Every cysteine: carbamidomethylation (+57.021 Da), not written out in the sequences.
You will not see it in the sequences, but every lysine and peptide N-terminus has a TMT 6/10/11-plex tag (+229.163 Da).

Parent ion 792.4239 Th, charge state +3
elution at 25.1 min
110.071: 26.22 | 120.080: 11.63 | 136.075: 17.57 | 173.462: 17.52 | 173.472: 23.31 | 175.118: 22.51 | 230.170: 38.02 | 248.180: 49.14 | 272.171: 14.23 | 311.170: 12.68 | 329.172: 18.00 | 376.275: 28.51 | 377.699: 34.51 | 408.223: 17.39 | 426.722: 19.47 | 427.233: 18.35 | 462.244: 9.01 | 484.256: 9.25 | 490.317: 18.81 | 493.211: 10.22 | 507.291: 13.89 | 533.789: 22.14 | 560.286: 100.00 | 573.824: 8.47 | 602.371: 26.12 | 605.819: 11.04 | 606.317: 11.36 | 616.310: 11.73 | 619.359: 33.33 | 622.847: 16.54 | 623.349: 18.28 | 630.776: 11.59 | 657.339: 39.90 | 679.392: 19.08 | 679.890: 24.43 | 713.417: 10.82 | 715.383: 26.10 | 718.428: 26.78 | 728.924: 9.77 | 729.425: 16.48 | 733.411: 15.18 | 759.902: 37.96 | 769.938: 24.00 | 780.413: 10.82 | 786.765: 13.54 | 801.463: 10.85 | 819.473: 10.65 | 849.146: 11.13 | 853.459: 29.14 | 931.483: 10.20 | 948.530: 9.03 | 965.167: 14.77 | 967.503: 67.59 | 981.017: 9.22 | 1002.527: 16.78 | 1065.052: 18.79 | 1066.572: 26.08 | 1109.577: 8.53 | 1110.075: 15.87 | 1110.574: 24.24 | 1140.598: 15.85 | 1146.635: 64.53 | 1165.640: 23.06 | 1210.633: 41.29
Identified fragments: {"376.28": "y1 +K", "490.32": "y2 +N", "619.36": "y3 +E", "718.43": "y4 +V", "1210.63": "y8", "605.82": "y8^2", "560.29": "b3 +SQD", "657.34": "b4 +P", "853.46": "b6 +PV", "967.50": "b7 +N", "1066.57": "b8 +V", "1165.64": "b9 +V", "801.46": "y5-CH4SO", "948.53": "y6-CH4SO", "1146.64": "y8-CH4SO", "573.82": "y8-CH4SO^2", "311.17": "int(PVN)", "408.22": "int(PPVN)", "493.21": "int(PTFM(+15.99))", "507.29": "int(PPVNV)", "120.08": "imm(F)", "230.17": "tag ion", "606.32": "y8^2 isotope"}
Candidate sequences:
- SQDPPVNVVPTFM(+15.99)VENK (99%)
Modifications: oxidation on M13 | Calculated mass: 2374.2608 Da | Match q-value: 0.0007 | Organism: Chaetomium thermophilum | Measured neutral mass: 2374.250 Da

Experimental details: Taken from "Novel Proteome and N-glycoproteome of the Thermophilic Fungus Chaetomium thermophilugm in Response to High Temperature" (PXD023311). Sample origin: Thermochaetoides thermophila. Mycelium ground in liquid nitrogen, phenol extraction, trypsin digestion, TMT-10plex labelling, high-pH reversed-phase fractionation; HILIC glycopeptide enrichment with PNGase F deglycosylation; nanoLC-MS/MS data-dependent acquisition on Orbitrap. The sample: strain: CGMCC 3.17990; material: mycelium; medium: CCM medium; time: 3 days growth; temperature: 30, 50 and 55 °C mixed in one TMT set; fraction: 5. Digestion was done with trypsin. How were the spectra acquired? On Q Exactive Plus, using HCD.